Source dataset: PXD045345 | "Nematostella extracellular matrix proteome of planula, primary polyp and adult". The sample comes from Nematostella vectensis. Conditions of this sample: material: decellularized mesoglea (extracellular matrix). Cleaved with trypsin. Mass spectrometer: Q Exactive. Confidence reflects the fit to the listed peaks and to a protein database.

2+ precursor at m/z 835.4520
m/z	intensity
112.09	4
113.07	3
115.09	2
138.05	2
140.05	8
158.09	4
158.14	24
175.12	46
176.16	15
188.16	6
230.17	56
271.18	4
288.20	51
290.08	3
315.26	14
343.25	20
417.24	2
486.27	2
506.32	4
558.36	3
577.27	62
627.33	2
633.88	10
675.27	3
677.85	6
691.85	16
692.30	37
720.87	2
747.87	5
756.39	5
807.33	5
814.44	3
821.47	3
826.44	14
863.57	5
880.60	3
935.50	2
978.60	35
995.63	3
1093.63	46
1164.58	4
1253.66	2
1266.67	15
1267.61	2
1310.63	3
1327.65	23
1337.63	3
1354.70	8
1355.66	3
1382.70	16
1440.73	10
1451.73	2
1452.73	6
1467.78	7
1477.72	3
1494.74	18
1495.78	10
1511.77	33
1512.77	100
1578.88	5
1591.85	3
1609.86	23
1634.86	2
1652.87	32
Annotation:
175.12 → y1
288.20 → y2
417.24 → y3
577.27 → y4
692.30 → y5
807.33 → y6
1164.58 → y7
1327.65 → y8
343.25 → b1
506.32 → b2
863.57 → b3
978.60 → b4
1093.63 → b5
1253.66 → b6
627.33 → b6++
1382.70 → b7
691.85 → b7++
1495.78 → b8
158.09 → y1-NH3
271.18 → y2-NH3
675.27 → y5-NH3
1310.63 → y8-NH3
315.26 → a1
1354.70 → a7
1467.78 → a8
826.44 → prec-H2O++
290.08 → internal C[Carbamidomethyl]E
112.09 → Imm-R-NH3
230.17 → tag ion
Peptide candidates:
  [TMT6plex]-IYK[TMT6plex]DDC[Carbamidomethyl]ELR, probability 99%
Calculated monoisotopic mass: 1668.8911 Da; Mass error: -1.0 ppm; Explained intensity: 58%; Backbone bonds with an ion: 8 of 8; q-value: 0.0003; From protein: Kazal-like domain-containing protein (NEMVEDRAFT_v1g113718, A7SCV7); Protein positions: 176-184; Order taken from the database: none